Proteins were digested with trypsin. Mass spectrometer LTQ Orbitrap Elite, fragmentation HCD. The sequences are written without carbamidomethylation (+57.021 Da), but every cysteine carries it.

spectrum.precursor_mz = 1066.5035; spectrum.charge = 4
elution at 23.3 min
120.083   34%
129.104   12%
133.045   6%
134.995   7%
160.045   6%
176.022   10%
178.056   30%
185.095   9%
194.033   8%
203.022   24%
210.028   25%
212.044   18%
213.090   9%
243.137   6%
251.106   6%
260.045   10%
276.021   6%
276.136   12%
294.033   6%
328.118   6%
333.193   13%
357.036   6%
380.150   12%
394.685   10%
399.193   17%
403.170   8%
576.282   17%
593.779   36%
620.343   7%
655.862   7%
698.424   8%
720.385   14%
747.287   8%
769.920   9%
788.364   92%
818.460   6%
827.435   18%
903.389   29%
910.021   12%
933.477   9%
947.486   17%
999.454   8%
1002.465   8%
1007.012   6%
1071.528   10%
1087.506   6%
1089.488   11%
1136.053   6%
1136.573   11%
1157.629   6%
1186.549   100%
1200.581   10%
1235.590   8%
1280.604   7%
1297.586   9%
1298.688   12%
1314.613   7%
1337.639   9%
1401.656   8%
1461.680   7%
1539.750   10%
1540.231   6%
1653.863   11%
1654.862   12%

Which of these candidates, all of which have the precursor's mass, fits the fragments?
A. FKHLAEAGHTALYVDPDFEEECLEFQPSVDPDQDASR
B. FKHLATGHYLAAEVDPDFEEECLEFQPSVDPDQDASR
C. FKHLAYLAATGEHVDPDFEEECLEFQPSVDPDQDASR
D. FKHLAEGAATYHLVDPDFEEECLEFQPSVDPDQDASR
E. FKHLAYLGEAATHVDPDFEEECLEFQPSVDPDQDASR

Answer: B
Series b and y, matched ions: 21 for A, 23 for B, 21 for C, 21 for D and 21 for E.

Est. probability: 90%
Fragment annotation:
| m/z | ion |
|---|---|
| 120.083 | F immonium |
| 133.045 | C(cam) immonium |
| 185.095 | int. PS |
| 213.090 | int. DP |
| 243.137 | int. LE |
| 276.136 | int. FQ |
| 328.118 | int. DPD |
| 333.193 | y3 |
| 394.685 | y7++ |
| 399.193 | int. PSVD |
| 403.170 | int. ECL |
| 576.282 | y5 |
| 593.779 | y11++ |
| 620.343 | b11++ |
| 655.862 | b12++ |
| 720.385 | b13++ |
| 769.920 | b14++ |
| 788.364 | y7 |
| 827.435 | b15++ |
| 903.389 | y8 |
| 933.477 | b17++ |
| 1002.465 | y9 |
| 1007.012 | b18++ |
| 1071.528 | b19++ |
| 1089.488 | y10 |
| 1136.053 | b20++ |
| 1186.549 | y11 |
| 1200.581 | b21++ |
| 1280.604 | b22++ |
| 1297.586 | y12-NH3 |
| 1314.613 | y12 |
| 1401.656 | b24++ |
| 1461.680 | y13 |
| 1653.863 | b15 |
| 1654.862 | b15 13C |